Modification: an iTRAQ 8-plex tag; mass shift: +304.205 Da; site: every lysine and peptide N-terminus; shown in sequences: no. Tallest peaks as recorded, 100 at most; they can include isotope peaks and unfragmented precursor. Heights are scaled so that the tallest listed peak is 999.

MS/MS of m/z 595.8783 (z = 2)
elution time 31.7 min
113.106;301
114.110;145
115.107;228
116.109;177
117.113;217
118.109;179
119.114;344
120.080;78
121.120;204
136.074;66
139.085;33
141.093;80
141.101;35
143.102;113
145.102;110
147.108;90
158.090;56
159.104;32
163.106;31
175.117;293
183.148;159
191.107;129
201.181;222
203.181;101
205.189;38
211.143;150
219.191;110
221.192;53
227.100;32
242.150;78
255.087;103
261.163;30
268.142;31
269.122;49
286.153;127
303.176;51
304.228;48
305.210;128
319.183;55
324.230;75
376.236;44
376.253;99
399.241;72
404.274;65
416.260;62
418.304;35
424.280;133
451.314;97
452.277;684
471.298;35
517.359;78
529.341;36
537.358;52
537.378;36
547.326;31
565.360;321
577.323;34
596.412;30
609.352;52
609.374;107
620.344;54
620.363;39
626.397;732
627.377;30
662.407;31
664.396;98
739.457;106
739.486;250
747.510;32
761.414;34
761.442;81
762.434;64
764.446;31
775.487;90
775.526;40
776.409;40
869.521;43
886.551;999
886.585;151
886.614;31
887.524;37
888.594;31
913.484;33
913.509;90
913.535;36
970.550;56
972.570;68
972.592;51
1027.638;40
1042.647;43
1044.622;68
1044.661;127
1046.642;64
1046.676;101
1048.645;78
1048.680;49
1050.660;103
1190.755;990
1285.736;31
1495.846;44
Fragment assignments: {"113.106": "reporter", "114.110": "reporter", "115.107": "reporter", "116.109": "reporter", "117.113": "reporter", "118.109": "reporter", "119.114": "reporter", "121.120": "reporter", "158.090": "y1-NH3", "175.117": "y1", "286.153": "y2-NH3", "303.176": "y2", "305.210": "whole tag", "399.241": "y3-NH3", "416.260": "y3", "424.280": "a1", "452.277": "b1", "529.341": "y4", "537.378": "a2", "565.360": "b2", "609.374": "y5-NH3", "626.397": "y5", "662.407": "b3", "739.486": "y6", "775.487": "b4", "888.594": "b5", "1190.755": "precursor"}
Top candidate: FIPIIQR
Certainty: 0.99
Modified residues: only the fixed ones
Elemental formula: C50[13C]7H95N14[15N]O12
Monoisotopic mass: 1189.7490 Da
Mass error: -5.8 ppm
Share of listed intensity explained: 51%
Backbone bonds with an ion: 6 of 6
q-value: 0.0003
Source protein: FAD-dependent oxidoreductase (TEU_02865, A0A097QSA6)
Residues: 144-150
Residues whose order the peaks leave open: none

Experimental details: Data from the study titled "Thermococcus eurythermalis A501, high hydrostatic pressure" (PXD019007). Sample species: Thermococcus eurythermalis. Cells lysed in urea/thiourea/CHAPS, reduced, alkylated, acetone precipitated, trypsin digested, 8-plex iTRAQ labelled, pooled, SCX fractionated into 20 fractions; nano-LC C18 35 min gradient, TripleTOF 5600 IDA. The digesting enzyme was trypsin. Mass spectrometer used: TripleTOF 5600.